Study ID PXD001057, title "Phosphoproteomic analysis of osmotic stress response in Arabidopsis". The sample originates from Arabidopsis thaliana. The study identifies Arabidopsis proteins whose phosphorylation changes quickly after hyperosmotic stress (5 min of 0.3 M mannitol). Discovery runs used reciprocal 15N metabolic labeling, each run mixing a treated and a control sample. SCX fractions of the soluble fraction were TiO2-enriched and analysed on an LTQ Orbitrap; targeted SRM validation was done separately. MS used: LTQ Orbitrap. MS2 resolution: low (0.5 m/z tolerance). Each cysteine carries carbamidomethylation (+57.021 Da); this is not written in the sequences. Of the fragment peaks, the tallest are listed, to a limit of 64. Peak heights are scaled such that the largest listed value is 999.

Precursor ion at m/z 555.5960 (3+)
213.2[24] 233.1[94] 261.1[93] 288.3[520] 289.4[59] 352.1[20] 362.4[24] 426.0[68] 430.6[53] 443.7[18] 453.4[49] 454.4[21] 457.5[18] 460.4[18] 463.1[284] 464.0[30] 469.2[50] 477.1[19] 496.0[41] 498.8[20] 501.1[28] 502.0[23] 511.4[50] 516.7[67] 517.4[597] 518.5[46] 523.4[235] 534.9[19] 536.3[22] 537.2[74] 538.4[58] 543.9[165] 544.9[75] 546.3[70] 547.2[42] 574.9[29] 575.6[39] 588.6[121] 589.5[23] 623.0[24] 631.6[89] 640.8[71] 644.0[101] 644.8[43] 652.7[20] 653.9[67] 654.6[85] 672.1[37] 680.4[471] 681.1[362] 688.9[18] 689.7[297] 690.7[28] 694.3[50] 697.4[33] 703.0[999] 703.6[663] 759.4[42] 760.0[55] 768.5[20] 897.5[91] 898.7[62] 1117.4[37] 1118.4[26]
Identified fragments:
y2 +LR 288.3
y6 703.6
y10²⁺ 588.6
y12²⁺ +TQ 703.0
y13²⁺ +L 759.4
b2 +FL 261.1
b3 +T 362.4
b11²⁺ 631.6
b12²⁺ +D 689.7
y9-H3PO4²⁺ 496.0
y12-H3PO4²⁺ 653.9
y12-H2O³⁺ 463.1
b12-H2O²⁺ 680.4
a2 233.1
p-H3PO4³⁺ 523.4
Peptide call: FLTQSGT(ph)FKDGDLR
Assignment confidence: possible, 50%
Other contenders: FLTQS(ph)GTFKDGDLR - possible, 45%
Localization is not certain.